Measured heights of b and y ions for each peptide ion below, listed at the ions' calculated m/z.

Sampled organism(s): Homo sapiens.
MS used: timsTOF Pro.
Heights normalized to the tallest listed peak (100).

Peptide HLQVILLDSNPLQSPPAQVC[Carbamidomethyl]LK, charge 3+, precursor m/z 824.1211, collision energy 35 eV
510.298 92 b9++
567.319 70 b10++
591.361 65 b5
669.366 63 y12++
704.445 50 b6
815.444 92 y7
817.529 90 b7
827.417 38 y15++
912.497 55 y8
912.504 56 b17++
932.556 54 b8
997.043 8 y18++
999.529 8 y9
1019.588 27 b9
1127.588 100 y10
1133.631 48 b10
1337.725 20 y12

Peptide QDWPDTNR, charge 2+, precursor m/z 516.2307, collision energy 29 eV
390.210 100 y3
430.172 32 b3
505.237 34 y4
602.289 36 y5
788.369 35 y6
903.396 31 y7

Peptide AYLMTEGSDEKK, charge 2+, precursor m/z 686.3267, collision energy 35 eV
348.192 71 b3
404.250 59 y3
580.280 45 b5
606.309 59 y5
663.331 51 y6
792.373 24 y7
893.421 54 y8
1024.462 48 y9
1137.546 100 y10

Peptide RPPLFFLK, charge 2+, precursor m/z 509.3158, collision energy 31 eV
407.265 38 y3
464.298 49 b4
554.334 55 y4
611.366 100 b5
758.435 35 b6
764.471 58 y6
861.523 49 y7
871.519 11 b7

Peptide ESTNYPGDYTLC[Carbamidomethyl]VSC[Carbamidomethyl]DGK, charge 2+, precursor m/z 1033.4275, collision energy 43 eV
318.130 88 b3
432.173 72 b4
479.192 73 y4
566.224 69 y5
595.236 93 b5
665.292 78 y6
749.310 55 b7
825.323 65 y7
864.337 85 b8
938.407 97 y8
1039.455 37 y9
1128.448 78 b10
1374.566 33 y12
1471.619 100 y13
1634.682 43 y14

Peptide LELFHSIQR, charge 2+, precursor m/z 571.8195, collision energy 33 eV
243.134 40 b2
356.218 38 b3
416.262 30 y3
503.286 100 b4
503.294 75 y4
640.345 67 b5
640.353 93 y5
787.421 71 y6
900.505 10 y7
968.520 57 b8

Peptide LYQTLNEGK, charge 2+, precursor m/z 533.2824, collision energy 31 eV
333.177 90 y3
447.220 91 y4
506.261 58 b4
560.304 45 y5
661.352 51 y6
789.410 100 y7
952.473 41 y8